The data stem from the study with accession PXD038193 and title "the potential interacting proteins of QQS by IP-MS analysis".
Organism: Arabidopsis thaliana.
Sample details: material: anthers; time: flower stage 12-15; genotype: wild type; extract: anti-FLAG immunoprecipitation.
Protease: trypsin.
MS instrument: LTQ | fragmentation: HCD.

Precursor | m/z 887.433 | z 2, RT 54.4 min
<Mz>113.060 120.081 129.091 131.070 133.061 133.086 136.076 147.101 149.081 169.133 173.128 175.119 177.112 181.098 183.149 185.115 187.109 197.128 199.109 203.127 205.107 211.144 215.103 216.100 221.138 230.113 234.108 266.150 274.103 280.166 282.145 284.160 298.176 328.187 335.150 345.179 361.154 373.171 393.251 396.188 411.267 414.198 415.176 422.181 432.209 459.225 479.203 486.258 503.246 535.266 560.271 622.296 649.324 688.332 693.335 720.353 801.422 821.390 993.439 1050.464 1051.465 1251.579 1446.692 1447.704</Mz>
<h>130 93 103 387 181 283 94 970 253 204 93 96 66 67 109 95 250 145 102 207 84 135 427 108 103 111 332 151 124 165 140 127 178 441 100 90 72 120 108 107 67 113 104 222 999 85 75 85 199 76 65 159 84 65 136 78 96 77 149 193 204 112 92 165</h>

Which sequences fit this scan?
ASDVLYALGAYFAPTTN
Confidence in the match: probable

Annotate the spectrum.
120.08 immonium F, 133.06 y1, 136.08 immonium Y, 216.10 y2-H2O, 234.11 y2, 274.10 b3, 328.19 internal DVL, 345.18 a4, 373.17 b4, 414.20 y4-H2O, 415.18 y4-NH3, 432.21 y4, 486.26 b5, 503.25 y5, 649.32 b6, 720.35 b7

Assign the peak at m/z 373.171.
That's b4 at m/z 373.171, in other words the first 4 residues (ASDV), charge 1+.

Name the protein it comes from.
Myrosinase-binding protein 2 (MBP2, Q9M5W9), residues 476 to 492; it is shared, with other genes numbering 4.

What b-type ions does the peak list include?
b3, b4, b5, b6 and b7.

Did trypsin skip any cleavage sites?
Count: 0.